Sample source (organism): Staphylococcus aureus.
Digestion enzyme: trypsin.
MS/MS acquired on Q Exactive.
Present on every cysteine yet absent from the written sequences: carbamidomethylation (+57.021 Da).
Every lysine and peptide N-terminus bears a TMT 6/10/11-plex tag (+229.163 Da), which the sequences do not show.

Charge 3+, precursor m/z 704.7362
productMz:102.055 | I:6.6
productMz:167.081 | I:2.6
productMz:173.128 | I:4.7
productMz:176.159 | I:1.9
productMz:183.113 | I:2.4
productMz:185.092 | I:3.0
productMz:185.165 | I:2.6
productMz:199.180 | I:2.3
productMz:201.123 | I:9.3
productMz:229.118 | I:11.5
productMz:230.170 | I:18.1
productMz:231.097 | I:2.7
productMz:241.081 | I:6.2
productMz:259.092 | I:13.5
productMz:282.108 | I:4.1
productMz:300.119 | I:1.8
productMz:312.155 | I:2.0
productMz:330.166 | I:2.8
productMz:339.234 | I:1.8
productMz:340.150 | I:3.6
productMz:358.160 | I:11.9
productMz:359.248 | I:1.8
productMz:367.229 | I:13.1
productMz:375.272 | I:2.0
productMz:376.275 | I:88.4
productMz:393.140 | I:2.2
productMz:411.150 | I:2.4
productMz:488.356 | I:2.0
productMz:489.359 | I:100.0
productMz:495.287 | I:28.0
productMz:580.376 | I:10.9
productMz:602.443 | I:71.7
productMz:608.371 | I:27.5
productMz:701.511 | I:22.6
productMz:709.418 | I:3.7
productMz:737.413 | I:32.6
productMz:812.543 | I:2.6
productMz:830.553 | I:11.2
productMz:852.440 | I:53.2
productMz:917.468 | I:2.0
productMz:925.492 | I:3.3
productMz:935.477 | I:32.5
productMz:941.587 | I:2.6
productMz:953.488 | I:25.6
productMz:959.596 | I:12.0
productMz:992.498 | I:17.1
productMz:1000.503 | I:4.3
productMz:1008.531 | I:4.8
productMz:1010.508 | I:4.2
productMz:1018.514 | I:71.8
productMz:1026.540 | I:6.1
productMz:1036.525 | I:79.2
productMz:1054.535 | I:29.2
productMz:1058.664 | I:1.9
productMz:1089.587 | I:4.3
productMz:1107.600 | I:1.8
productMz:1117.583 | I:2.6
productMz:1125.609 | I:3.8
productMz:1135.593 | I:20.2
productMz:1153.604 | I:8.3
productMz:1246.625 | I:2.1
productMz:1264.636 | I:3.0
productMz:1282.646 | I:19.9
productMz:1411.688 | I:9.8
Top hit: HQIEDTTVEEVLIK
Estimated confidence: 0.99
Elemental formula: C88[13C]8H160N20[15N]2O30; Precursor error: -0.6 ppm; Matched intensity: 85%; Backbone bonds with an ion: 13 of 13; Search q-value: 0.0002
Annotated peaks: 489.36 = y2; 376.28 = y1; 1036.53 = b7-H2O; 602.44 = y3; 852.44 = b5; 737.41 = b4; 935.48 = b6-H2O; 1054.54 = b7; 495.29 = b2; 608.37 = b3; 953.49 = b6; 701.51 = y4; 1135.59 = b8-H2O; 1282.65 = b9; 230.17 = intact tag; 259.09 = EE internal; 367.23 = b1; 959.60 = y6; 358.16 = IED internal; 229.12 = VE internal; 830.55 = y5; 580.38 = a3; 1411.69 = b10; 201.12 = TV internal; 1153.60 = b8; 102.06 = immonium E; 241.08 = EE-H2O internal; 1026.54 = a7; 173.13 = TV-CO internal; 1125.61 = a8; 709.42 = a4; 340.15 = IED-H2O internal; 925.49 = a6; 1264.64 = b9-H2O; 330.17 = TVE internal; 231.10 = EE-CO internal; 812.54 = y5-H2O; 941.59 = y6-H2O; 183.11 = TV-H2O internal; 312.16 = TVE-H2O internal; 1058.66 = y7; 339.23 = a1; 359.25 = y1-NH3